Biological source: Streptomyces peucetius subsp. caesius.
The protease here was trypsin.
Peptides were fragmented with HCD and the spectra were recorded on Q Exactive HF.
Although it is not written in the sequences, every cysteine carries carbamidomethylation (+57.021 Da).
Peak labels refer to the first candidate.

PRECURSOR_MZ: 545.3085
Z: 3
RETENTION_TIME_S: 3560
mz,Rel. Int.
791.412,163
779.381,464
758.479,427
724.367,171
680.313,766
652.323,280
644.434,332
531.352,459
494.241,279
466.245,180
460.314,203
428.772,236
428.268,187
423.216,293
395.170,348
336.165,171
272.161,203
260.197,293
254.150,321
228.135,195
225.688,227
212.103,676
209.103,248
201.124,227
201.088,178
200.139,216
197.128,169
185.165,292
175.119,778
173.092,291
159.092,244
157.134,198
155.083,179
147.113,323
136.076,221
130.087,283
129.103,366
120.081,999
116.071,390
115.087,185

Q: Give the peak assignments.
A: 147.113 is y1 +K, 260.197 is y2 +L, 460.314 is y4 +SL, 531.352 is y5 +A, 644.434 is y6 +I, 758.479 is y7 +N, 428.268 is y8++ +P, 423.216 is b3 +WVH, 680.313 is b6 +AGE, 779.381 is b7 +V, 129.103 is y1-H2O, 130.087 is y1-NH3, 652.323 is a6, 254.150 is internal IAS-H2O, 272.161 is internal IAS, 395.170 is internal HAGE, 159.092 is imm. W

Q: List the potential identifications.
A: WVHAGEVPNIASLLK, probability 99%

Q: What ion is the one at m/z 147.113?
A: m/z 147.113 is assigned as y1, that is, the last residue (K), charge 1+.